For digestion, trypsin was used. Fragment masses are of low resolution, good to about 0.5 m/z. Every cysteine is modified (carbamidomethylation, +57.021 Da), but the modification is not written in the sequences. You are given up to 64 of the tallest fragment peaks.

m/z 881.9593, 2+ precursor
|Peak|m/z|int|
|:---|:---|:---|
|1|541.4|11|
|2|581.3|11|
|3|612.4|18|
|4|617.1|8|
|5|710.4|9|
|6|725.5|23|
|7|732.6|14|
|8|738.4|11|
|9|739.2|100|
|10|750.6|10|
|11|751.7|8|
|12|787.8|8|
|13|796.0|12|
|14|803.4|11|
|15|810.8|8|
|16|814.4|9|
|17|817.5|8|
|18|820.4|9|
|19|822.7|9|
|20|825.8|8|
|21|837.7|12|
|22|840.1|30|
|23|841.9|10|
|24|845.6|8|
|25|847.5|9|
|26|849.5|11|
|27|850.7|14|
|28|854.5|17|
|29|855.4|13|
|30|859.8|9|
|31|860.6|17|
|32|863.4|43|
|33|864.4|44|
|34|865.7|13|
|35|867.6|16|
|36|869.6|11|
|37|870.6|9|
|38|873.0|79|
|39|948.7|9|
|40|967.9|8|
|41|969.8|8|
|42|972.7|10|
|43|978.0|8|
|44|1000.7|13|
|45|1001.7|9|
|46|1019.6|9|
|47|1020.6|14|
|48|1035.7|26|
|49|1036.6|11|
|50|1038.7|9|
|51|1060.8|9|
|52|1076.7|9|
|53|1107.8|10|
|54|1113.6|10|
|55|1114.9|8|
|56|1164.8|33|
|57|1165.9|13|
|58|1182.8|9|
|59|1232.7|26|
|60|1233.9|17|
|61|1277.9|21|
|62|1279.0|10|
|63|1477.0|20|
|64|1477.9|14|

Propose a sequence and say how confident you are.
EGLSVLEYFIATHGAR
Certainty: firm, 99%
Not ruled out: none close

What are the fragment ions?
873.0 is precursor-18(2+) | 1164.8 is y10 | 1035.7 is y9 | 725.5 is y7 | 1277.9 is y11 | 612.4 is y6 | 1020.6 is b9-18 | 732.6 is y13(2+) | 1165.9 is y10 isotope | 1036.6 is y9 isotope | 541.4 is y5 | 1279.0 is y11 isotope | 710.4 is b7-18 | 1038.7 is b9 | 817.5 is y15(2+)

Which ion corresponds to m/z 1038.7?
The peak at m/z 1038.7 is assigned to b9, which represents the first 9 residues (EGLSVLEYF), charge 1+.

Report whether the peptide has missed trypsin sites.
None were missed.